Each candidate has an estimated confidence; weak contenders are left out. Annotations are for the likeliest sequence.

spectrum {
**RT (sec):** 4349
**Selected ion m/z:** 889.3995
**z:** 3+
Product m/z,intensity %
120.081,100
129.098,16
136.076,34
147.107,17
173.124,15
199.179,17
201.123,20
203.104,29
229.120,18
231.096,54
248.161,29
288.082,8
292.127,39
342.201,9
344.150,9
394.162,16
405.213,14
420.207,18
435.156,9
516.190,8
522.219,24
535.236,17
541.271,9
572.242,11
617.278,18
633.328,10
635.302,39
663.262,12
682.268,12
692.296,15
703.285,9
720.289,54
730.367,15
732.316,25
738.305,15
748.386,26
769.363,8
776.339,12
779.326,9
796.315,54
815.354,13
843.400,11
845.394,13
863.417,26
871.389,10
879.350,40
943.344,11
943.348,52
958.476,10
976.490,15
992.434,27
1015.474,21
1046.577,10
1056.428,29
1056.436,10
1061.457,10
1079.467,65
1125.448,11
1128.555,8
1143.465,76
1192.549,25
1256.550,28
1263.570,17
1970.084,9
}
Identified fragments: 248.161 y2 +TK | 420.207 y4 +GD | 535.236 y5 +D | 682.268 y6 +M[Oxidation] | 796.315 y7 +N | 943.348 y8 +M[Oxidation] | 1056.436 y9 +L | 1143.465 y10 +S | 572.242 y10^2 | 1256.550 y11 +L | 231.096 b2 +TE | 394.162 b3 +Y | 522.219 b4 +Q | 635.302 b5 +L | 748.386 b6 +L | 863.417 b7 +D | 976.490 b8 +I | 1263.570 b11 +DDG | 732.316 y7-CH4SO | 879.350 y8-CH4SO | 992.434 y9-CH4SO | 1079.467 y10-CH4SO | 1125.448 y10-H2O | 1192.549 y11-CH4SO | 779.326 y14-H2O^2 | 730.367 b6-H2O | 845.394 b7-H2O | 958.476 b8-H2O | 203.104 a2 | 201.123 internal LS | 229.120 internal LD | 288.082 internal DDG | 292.127 internal YQ | 342.201 internal LLD | 405.213 internal YQL | 120.081 imm F | 136.076 imm Y
Putative peptide: TEYQLLDIDDGFLSLM[Oxidation]NM[Oxidation]DGDTK (confidence 99%)
Modified residues: oxidation on M16 and oxidation on M18; Formula: C113H176N26O44S2; Error: -0.3 ppm; Share of listed intensity explained: 73%; Bond coverage: 17 of 22; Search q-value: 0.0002; Measured neutral mass: 2665.177 Da; Residues the ladder does not order: T1-E2, D9-G11, G20-D21, T22-K23

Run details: The digesting enzyme was trypsin.